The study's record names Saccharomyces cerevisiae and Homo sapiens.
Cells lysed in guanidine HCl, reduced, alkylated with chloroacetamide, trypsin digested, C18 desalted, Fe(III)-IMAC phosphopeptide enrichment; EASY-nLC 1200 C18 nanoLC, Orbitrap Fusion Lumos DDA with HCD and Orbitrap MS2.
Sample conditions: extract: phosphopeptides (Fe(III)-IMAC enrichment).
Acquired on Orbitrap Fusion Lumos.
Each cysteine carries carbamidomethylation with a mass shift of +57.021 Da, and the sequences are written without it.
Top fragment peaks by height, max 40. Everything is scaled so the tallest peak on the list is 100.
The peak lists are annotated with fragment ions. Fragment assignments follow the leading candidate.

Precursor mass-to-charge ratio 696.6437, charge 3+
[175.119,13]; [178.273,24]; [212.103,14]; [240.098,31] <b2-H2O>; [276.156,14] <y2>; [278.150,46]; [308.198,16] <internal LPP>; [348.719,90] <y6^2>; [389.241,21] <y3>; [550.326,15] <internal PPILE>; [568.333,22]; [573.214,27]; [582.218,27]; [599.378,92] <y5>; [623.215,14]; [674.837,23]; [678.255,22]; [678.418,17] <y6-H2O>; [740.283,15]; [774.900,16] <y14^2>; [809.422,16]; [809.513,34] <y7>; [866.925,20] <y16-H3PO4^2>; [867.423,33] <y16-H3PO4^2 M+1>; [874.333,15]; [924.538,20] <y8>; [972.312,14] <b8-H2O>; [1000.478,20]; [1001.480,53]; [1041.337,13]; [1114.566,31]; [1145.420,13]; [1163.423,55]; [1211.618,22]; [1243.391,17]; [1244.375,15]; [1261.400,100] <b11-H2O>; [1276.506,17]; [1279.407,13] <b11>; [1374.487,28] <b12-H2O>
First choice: EQDS[Phospho]PHSESSDLPPILEK, fairly confident
Elemental formula: C85H135N22O37P; Residues the ladder does not order: E1-S4, P5-S10, P14-I15, E17-K18